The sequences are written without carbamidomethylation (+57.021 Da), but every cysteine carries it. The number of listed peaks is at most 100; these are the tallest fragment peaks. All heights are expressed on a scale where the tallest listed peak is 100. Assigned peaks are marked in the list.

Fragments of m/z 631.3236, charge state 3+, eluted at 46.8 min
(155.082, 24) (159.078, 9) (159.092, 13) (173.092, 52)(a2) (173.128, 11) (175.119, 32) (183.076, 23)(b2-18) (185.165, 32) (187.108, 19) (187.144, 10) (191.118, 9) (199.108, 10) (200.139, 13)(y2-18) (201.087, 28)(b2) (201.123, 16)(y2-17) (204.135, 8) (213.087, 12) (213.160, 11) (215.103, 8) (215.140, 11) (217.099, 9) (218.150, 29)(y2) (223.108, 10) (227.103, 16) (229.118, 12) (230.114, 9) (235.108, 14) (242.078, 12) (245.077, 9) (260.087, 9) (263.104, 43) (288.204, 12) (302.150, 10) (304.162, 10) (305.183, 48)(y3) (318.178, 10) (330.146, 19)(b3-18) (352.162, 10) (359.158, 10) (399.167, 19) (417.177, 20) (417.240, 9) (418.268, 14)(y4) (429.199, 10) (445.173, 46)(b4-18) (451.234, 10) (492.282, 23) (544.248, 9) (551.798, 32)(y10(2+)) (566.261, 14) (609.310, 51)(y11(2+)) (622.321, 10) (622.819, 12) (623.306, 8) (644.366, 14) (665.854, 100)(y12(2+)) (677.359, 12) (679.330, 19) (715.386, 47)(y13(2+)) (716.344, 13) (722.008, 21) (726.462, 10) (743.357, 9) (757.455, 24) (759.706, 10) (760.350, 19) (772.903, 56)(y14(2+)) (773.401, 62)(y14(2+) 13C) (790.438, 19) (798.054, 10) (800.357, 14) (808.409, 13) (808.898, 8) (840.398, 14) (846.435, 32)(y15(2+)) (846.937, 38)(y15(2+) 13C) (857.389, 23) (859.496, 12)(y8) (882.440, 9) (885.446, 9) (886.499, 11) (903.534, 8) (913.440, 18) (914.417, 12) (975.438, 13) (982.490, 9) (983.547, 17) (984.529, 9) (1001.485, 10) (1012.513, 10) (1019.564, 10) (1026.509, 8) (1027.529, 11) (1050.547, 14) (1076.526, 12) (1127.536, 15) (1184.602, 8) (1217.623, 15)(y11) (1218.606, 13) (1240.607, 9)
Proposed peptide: EAFN(deam)VIDQDRDGIISAK
Match probability: 0.99
Modified residues: deamidation on N4 | Intensity explained: 41% | Bonds covered: 10 of 16 | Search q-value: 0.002 | Precursor neutral mass: 1890.949 Da | Order taken from the database: E1-A2, Q8-D9, R10-I13, A16-K17

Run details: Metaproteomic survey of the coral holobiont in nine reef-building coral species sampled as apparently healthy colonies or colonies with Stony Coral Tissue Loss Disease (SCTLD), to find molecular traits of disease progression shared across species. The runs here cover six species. Sample details: organism: Pseudodiploria clivosa; material: coral nubbin (tissue with skeleton). Digestion enzyme: trypsin. The peptides were measured on Orbitrap Fusion Lumos.